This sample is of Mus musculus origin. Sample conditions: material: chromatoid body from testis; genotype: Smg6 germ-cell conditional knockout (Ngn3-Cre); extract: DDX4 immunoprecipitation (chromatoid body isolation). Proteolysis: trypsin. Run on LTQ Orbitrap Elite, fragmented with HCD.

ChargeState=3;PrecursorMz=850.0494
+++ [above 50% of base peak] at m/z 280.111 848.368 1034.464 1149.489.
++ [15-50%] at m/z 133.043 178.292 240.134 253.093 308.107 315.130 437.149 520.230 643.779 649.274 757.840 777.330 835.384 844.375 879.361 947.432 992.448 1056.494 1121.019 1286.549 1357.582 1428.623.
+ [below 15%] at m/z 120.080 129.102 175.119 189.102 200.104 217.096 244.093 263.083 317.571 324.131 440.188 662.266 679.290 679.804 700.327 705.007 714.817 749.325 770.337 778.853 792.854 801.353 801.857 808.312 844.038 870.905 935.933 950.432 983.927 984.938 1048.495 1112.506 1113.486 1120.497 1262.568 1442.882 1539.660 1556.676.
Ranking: {"C(cam)FEKNEAIQAAHDSVAQEGQC(cam)R": "very strong, 99%"}
Mods: carbamidomethylation on C1 and carbamidomethylation on C21
Chemical formula: C103H162N34O38S2
Explained intensity: 85%
Bonds covered: 17 of 21
Source protein: Ubiquitin carboxyl-terminal hydrolase isozyme L1 (Uchl1, Q9R0P9)
Order not fixed by the main ion series: C1-F2, K4-N5, G19-C21
Ion assignments: 120.080 (imm F), 133.043 (a1), 175.119 (y1), 200.104 (internal QA), 244.093 (internal NE), 253.093 (internal HD), 280.111 (a2), 308.107 (b2), 315.130 (internal NEA), 324.131 (internal AHD), 437.149 (b3), 440.188 (b7++), 520.230 (y4), 643.779 (y11++), 649.274 (y5), 662.266 (b5-NH3), 679.290 (b5), 700.327 (b12++), 714.817 (y13++), 749.325 (b13-NH3++), 757.840 (b13++), 770.337 (y14-NH3++), 777.330 (y6), 778.853 (y14++), 801.353 (b14++), 801.857 (b14++ M+1), 835.384 (y15++), 844.038 (precursor-H2O+++), 844.375 (precursor-NH3+++), 848.368 (y7), 870.905 (y16++), 879.361 (b7), 947.432 (y8), 950.432 (b17++), 983.927 (y18-NH3++), 992.448 (b8), 1034.464 (y9), 1056.494 (y19++), 1112.506 (y20-NH3++), 1120.497 (b9), 1121.019 (y20++), 1149.489 (y10), 1262.568 (b11), 1286.549 (y11), 1357.582 (y12), 1428.623 (y13), 1539.660 (y14-NH3), 1556.676 (y14)